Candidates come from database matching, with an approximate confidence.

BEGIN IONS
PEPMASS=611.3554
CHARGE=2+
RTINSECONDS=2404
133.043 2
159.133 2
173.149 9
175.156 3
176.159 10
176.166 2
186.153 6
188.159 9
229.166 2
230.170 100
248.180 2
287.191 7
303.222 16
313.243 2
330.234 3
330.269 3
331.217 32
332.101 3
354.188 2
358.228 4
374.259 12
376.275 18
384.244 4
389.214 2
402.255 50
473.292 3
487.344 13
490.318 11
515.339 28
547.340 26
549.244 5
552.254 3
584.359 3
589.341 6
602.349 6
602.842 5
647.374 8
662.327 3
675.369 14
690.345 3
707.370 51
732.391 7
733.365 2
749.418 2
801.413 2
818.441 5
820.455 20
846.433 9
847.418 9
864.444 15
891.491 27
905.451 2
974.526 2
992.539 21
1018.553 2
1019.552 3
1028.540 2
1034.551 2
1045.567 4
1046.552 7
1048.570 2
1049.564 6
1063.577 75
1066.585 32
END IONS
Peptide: [+229.1629]-TAIC[+57.0215]GNK[+229.1629] (prob. 99%)
Modified residues: a TMT 6/10/11-plex tag on the N-terminus, carbamidomethylation on C4 and a TMT 6/10/11-plex tag on K7; Precursor mass error: +0.8 ppm; Matched intensity: 63%; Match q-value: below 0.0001; Observed mass: 1220.696 Da; Residues whose order the peaks leave open: none
Assigned peaks: C(cam) immonium (133.043); cleaved tag (230.170); a1 (303.222); b1 (331.217); int. C[+57.0215]GN (332.101); y4^2 (354.188); a2 (374.259); y1 (376.275); b2-18 (384.244); b2 (402.255); y2-17 (473.292); a3 (487.344); y2 (490.318); b3 (515.339); y3 (547.340); precursor-18^2 (602.349); precursor-17^2 (602.842); a4 (647.374); b4 (675.369); y4-17 (690.345); y4 (707.370); b5 (732.391); a6 (818.441); y5 (820.455); b6 (846.433); y6 (891.491)

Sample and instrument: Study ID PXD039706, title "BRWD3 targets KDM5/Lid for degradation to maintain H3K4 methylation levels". Organism of origin: Drosophila melanogaster. Conditions of this sample: material: embryos; time: 18-24 h after egg laying; extract: anti-HA immunoprecipitation; mixed conditions: BRWD3-HA IP and Oregon-R control IP, 3 replicates each. Digestion: trypsin. The instrument was Orbitrap Fusion, and the fragmentation method was HCD.